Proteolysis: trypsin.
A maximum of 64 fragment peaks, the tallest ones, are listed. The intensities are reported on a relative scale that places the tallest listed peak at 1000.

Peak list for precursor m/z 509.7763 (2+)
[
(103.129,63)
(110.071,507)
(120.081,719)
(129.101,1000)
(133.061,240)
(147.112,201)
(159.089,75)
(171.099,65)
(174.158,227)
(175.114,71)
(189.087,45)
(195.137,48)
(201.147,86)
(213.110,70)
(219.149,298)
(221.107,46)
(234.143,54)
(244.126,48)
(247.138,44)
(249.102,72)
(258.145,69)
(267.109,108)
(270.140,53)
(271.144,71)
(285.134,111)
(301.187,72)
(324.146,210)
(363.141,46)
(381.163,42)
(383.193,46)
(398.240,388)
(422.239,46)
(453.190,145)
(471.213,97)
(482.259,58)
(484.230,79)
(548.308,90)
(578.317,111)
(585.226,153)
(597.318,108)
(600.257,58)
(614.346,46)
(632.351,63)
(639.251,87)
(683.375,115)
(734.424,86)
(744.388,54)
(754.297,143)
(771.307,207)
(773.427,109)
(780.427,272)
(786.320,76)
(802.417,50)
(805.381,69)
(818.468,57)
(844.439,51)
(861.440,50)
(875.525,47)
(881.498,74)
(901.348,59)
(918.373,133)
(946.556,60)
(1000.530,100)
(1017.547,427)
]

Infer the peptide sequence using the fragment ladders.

The precursor sits at m/z 509.7763 with charge 2+, so the neutral mass is 1017.538 Da.

From the C-terminus, the y series, with water plus one proton (19.018) as its origin:
y1 147.112: +128.094 = K
y3 422.239: +275.127 = maybe F + Q, or K + M(+15.99); order not shown
y 734.424: +312.185 = possibly R + R
y 881.498: +147.074 = F
Step from the last y ion to MH+: 137.05 = H

The b series goes from the N-terminus, and its starting value is a proton (1.007):
b2 285.134: +284.127 = maybe F + H; order not shown
b4 484.230: +199.096 = maybe A + Q; order not shown
b5 597.318: +113.088 = L/I
b6 744.388: +147.070 = F
Taking water and the last b ion from MH+ leaves 256.15 = maybe K + Q; order not shown

Between the cleavages of b 744.388 and y 147.112, by the precursor mass: 128.05 = Q

From these steps alone: HF[199.096 Da]LFQK. Any L could be I.

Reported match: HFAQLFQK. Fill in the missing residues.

AQ accounts for the 199.096 gap (calc. 199.096).
Calculated mass 1017.540 Da; observed 1017.538 Da.

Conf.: near certain, 99%
Peaks accounted for: y1 = 147.112 | y3 = 422.239 | y6 = 734.424 | y7 = 881.498 | b2 = 285.134 | b4 = 484.230 | b5 = 597.318 | b6 = 744.388 | y1-H2O = 129.101 | y2-NH3 = 258.145 | Imm-H = 110.071 | Imm-F = 120.081